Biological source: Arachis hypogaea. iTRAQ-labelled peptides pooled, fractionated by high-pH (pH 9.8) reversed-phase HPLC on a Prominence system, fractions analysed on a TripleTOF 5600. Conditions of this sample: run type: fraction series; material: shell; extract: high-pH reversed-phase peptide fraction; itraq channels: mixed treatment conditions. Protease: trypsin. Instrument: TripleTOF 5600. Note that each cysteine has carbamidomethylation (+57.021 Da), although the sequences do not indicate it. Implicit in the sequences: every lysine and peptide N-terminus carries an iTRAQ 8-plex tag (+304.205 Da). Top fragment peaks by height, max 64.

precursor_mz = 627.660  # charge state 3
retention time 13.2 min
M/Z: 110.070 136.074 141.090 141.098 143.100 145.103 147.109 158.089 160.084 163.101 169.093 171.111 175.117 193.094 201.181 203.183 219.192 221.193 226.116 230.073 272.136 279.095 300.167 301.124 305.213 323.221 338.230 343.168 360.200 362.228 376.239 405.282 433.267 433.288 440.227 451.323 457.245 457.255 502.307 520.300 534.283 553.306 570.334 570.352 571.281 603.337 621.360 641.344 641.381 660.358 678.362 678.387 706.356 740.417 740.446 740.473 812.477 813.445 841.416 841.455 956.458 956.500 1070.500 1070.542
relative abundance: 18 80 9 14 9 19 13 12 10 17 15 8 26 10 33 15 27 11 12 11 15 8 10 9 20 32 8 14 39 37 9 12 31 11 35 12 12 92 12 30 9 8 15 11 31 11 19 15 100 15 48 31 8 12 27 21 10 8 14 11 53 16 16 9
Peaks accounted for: imm(Y) = 136.074 | y1-NH3 = 158.089 | internal-AV = 171.111 | y1 = 175.117 | internal-PAG = 226.116 | y3-NH3 = 272.136 | internal-YD = 279.095 | whole tag = 305.213 | y4-NH3 = 343.168 | y4 = 360.200 | b1 = 362.228 | a2 = 405.282 | b2 = 433.267 | y5-NH3 = 440.227 | y5 = 457.255 | b3 = 520.300 | y6-NH3 = 553.306 | y6 = 570.334 | b4-H2O = 603.337 | b4 = 621.360 | y7 = 641.381 | b5-H2O = 660.358 | b5 = 678.362 | y8 = 740.446 | b7 = 956.458 | b8 = 1070.500
Match: GASTGYDNAVALPAGGR, secure
Mods: only the fixed ones
Molecular formula: C73[13C]7H129N24[15N]O27
Calculated monoisotopic mass: 1879.9695 Da
Intensity explained: 59%
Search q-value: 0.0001
Order not shown by the fragments: Y6-D7, A14-G16